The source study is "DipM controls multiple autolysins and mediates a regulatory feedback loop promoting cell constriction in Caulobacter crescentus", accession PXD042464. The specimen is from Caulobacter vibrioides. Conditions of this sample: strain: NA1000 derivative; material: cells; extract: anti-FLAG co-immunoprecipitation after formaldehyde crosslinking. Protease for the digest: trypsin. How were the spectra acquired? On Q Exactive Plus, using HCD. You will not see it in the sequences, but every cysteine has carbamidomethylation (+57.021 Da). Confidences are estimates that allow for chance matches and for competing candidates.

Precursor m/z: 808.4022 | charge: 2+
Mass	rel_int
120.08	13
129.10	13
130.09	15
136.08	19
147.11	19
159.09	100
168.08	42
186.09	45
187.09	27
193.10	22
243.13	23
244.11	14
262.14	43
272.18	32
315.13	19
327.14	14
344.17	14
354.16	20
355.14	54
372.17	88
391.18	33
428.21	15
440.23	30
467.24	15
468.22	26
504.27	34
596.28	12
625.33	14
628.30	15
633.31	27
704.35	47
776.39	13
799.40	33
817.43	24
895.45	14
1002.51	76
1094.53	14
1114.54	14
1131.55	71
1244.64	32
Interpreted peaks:
  129.10 y1-H2O
  130.09 y1-NH3
  147.11 y1
  159.09 imm. W
  168.08 b2-H2O
  186.09 b2
  243.13 internal IE
  244.11 internal GW
  262.14 y2
  315.13 internal EGQ
  344.17 a3
  354.16 b3-H2O
  355.14 b3-NH3
  372.17 b3
  391.18 y3
  428.21 internal IEGQ
  467.24 b4-H2O
  468.22 b4-NH3
  504.27 y4
  596.28 b5-H2O
  633.31 y5
  704.35 y6
  799.40 precursor-H2O++
  817.43 y7
  1002.51 y9
  1094.53 b10-H2O
  1131.55 y10
  1244.64 y11
Candidates:
1. QGWIEGQIAEIEDK [0.99]
PTMs: none
Elemental formula: C71H110N18O25
Theoretical neutral mass: 1614.7890 Da
Protein: Transcription elongation factor GreA (greA, B8H1V7)
Species: Caulobacter vibrioides